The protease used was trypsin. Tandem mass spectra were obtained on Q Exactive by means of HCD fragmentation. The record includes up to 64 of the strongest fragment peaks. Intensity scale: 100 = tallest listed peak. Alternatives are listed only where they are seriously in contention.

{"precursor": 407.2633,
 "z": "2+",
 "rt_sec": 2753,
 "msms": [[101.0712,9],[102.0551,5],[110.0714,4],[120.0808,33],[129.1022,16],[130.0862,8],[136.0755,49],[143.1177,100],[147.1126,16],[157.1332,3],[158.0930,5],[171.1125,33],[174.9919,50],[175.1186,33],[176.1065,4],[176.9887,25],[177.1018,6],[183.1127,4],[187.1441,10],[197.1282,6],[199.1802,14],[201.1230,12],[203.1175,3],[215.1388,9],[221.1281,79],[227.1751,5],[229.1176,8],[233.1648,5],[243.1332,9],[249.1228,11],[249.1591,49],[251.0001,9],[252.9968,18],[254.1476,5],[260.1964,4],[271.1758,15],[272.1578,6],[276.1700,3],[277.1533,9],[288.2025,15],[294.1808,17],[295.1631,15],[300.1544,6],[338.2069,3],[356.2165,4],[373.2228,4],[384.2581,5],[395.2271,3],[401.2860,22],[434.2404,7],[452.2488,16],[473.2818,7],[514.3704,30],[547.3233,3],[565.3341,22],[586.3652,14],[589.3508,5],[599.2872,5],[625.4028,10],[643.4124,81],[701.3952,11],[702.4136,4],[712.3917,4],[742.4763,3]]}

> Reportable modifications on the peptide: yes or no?
None.

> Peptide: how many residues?
Residues: 7.

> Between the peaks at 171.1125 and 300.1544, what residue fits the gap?
The two peaks differ by 129.0419; this matches glutamate (E), residue mass 129.0426.

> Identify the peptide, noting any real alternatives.
AVEIILR, probability 0.99

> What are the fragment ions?
143.1177  a2
643.4124  y5
171.1125  b2
175.1186  y1
514.3704  y4
401.2860  y3
271.1758  y2-NH3
288.2025  y2
625.4028  y5-H2O
272.1578  a3
300.1544  b3
384.2581  y3-NH3
102.0551  imm(E)
158.0930  y1-NH3
356.2165  internal-EII
395.2271  b4-H2O
742.4763  y6
338.2069  internal-EII-H2O

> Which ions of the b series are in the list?
b2 and b3.

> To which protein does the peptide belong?
DNA replication licensing factor Mcm6 (Mcm6, Q9V461), residues 217 to 223.